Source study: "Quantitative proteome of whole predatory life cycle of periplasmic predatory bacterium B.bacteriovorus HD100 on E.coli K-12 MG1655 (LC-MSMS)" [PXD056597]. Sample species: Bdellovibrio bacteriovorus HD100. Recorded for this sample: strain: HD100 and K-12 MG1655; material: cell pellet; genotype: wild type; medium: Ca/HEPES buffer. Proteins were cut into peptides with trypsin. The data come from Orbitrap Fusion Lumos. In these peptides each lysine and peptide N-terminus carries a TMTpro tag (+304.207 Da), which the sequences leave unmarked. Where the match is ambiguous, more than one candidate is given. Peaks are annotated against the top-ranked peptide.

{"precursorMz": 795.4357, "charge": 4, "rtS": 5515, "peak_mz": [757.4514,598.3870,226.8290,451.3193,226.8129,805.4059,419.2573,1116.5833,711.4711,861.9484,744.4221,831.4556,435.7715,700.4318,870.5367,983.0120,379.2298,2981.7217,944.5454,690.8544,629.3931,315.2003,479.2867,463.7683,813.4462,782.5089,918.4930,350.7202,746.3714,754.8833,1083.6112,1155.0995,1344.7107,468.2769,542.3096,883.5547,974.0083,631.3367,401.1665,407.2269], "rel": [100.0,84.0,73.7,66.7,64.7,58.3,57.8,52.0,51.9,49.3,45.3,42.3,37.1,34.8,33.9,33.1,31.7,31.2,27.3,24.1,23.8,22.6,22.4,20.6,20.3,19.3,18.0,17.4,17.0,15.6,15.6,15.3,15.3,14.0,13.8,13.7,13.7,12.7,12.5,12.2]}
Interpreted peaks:
* 757.4514 = b5
* 451.3193 = y1
* 805.4059 = y11++
* 419.2573 = b1
* 861.9484 = y12++
* 700.4318 = b4
* 870.5367 = b6
* 983.0120 = y14++
* 690.8544 = y9++
* 629.3931 = b3
* 918.4930 = y13++
* 746.3714 = y10-NH3++
* 754.8833 = y10++
* 1083.6112 = b9-H2O
* 1155.0995 = y18++
* 974.0083 = y14-H2O++
Possible identities: {"NPLAGISGSIELLTQTVNNDDDRK": "99%"}
Elemental formula: C123[13C]14H230N34[15N]4O47; Error: +0.3 ppm; Matched intensity: 43%; Bonds covered: 12 of 23; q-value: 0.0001; Source protein: histidine kinase (pilS, Q6MMW1); Organism: Bdellovibrio bacteriovorus; Neutral mass: 3177.714 Da
Further peaks fit a co-eluting peptide: YYLSLGDLDSATALFK, 3+, precursor 795.78. Ions: y2 598.3870, b2 631.3367, y3 711.4711, b3 744.4221, y4 782.5089, b4 831.4556, y5 883.5547, b5 944.5454, b7 1116.5833